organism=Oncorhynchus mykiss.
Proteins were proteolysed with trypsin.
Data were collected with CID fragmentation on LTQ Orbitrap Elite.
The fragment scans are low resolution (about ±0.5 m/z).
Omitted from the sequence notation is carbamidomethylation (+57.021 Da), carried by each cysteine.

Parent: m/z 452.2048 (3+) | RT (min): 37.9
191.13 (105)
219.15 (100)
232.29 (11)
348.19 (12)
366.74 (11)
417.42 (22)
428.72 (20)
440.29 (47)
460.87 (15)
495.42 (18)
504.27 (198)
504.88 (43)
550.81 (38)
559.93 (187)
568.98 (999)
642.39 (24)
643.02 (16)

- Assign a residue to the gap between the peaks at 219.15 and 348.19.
  Difference 129.04, in line with glutamate (E) (residue mass 129.04).

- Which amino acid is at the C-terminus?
  Arginine (R).

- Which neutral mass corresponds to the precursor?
  The value is 1353.593 Da, the product of (m/z − 1.00728) and 3.

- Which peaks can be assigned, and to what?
  y7++ (417.42), y10++ (568.98), y11++ (642.39), y11+++ (428.72), b2+ (219.15), b3+ (348.19), y10-H2O++ (559.93), a2+ (191.13), y9++ or b5-H2O+ (504.27)

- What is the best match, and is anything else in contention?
  AFESSTFTHDGR (very high)

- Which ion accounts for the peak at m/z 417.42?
  The ion y7++ gives the peak at m/z 417.42; it corresponds to the last 7 residues (TFTHDGR), charge 2+.